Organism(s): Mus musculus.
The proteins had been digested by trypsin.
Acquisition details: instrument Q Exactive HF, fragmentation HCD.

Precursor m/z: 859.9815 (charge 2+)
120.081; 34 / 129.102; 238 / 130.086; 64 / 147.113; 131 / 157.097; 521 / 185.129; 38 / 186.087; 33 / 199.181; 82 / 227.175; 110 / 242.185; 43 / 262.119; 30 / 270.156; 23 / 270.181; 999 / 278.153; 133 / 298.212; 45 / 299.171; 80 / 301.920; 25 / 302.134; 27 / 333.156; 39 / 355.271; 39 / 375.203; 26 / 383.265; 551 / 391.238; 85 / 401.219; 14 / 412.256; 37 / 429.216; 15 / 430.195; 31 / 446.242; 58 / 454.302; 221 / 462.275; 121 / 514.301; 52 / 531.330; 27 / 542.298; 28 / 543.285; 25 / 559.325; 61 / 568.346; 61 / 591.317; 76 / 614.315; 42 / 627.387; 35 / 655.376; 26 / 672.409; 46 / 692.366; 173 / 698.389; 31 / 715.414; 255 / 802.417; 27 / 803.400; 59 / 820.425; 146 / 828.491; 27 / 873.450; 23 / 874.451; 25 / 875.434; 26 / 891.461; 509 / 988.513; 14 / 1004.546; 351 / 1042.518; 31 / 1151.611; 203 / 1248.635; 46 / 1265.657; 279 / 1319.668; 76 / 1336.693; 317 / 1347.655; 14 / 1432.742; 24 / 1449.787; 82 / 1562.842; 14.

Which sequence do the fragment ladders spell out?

The 2+ precursor at m/z 859.9815 corresponds to a neutral mass of 1717.948 Da.

y ladder (C-terminus first), start = water + proton (19.018):
y1 147.113: +128.095 = K
y2 278.153: +131.040 = M
y3 391.238: +113.085 = L/I
y4 462.275: +71.037 = A
y5 591.317: +129.042 = E
y6 692.366: +101.049 = T
y7 820.425: +128.059 = Q
y8 891.461: +71.036 = A
y9 1004.546: +113.085 = L/I
y10 1151.611: +147.065 = F
y11 1265.657: +114.046 = N
y12 1336.693: +71.036 = A
y13 1449.787: +113.094 = L/I
From the last y ion to the intact peptide (MH+): 269.17 = a gap that may be L/I + R (this step gives no order)

b series, N-terminal end first, starting from the mass of a proton (1.007):
b ion 157.097: +156.090 = a gap that may be R, or G + V (this step gives no order)
b ion 270.181: +113.084 = L/I
b ion 383.265: +113.084 = L/I
b ion 454.302: +71.037 = A
b ion 568.346: +114.044 = N
b ion 715.414: +147.068 = F
b ion 828.491: +113.077 = L/I

The steps fix [156.090 Da]LLANFLAQTEALMK, where a mass stands for residues that they leave open. L is written for L/I.

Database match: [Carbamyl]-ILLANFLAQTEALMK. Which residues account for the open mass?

[Carbamyl]-I weighs 156.090, for the gap of 156.090.
Whole peptide: calculated 1717.944 Da, measured 1717.948.

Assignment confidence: fairly high
Identified fragments:
270.181: b2
383.265: b3
157.097: b1
891.461: y8
1004.546: y9
1336.693: y12
1265.657: y11
715.414: b6
129.102: a1
454.302: b4
1151.611: y10
692.366: y6
820.425: y7
278.153: y2
147.113: y1
462.275: y4
227.175: internal LL
391.238: y3
1449.787: y13
199.181: internal LL-CO
299.171: internal LAN
591.317: y5
1319.668: y12-NH3
130.086: y1-NH3
568.346: b5
803.400: y7-NH3
446.242: internal LANF
1248.635: y11-NH3
298.212: internal LLA
242.185: a2
355.271: a3
333.156: internal ANF
185.129: internal LA
412.256: internal LLAN
120.081: immonium F
186.087: internal AN
430.195: internal AQTE
698.389: b6-NH3
262.119: internal NF
302.134: internal TEA
802.417: y7-H2O
828.491: b7
375.203: internal NFL
874.451: y8-H2O 13C
1432.742: y13-NH3
873.450: y8-H2O